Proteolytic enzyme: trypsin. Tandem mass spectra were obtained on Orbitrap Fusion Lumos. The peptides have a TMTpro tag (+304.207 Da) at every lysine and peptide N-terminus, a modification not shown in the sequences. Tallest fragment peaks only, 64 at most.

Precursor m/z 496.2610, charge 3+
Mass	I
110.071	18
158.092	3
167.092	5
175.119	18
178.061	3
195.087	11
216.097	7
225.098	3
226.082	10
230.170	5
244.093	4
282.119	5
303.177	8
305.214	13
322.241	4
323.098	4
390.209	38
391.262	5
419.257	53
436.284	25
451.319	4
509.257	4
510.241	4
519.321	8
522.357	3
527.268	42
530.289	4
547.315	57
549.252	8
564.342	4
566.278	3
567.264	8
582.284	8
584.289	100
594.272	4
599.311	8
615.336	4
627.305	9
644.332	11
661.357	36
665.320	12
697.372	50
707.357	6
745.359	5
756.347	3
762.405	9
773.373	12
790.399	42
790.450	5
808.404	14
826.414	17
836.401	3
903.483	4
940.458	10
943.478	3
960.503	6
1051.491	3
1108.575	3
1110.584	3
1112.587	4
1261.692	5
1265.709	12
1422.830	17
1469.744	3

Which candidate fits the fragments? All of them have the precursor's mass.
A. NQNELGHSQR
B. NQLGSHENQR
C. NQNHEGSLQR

Candidate A: NQNELGHSQR. How many b and y ions does each candidate match? 14 for A, 5 for B and 7 for C.

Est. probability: 99%
What each peak is: y1 at 175.119; y2 at 303.177; y3 at 390.209; y4 at 527.268; y5 at 584.289; y6 at 697.372; y7 at 826.414; y8 at 940.458; b1 at 419.257; b2 at 547.315; b3 at 661.357; b4 at 790.399; b5 at 903.483; b6 at 960.503; y1-NH3 at 158.092; y4-H2O at 509.257; y4-NH3 at 510.241; y5-H2O at 566.278; y5-NH3 at 567.264; y7-H2O at 808.404; y9-NH3 at 1051.491; b2-NH3 at 530.289; b3-NH3 at 644.332; b4-NH3 at 773.373; b6-NH3 at 943.478; a1 at 391.262; a2 at 519.321; a4 at 762.405; internal GH-CO at 167.092; internal GH at 195.087; internal SQ at 216.097; internal HS at 225.098; internal NE-H2O at 226.082; internal NE at 244.093; internal GHS at 282.119; immonium H at 110.071; cleaved tag at 305.214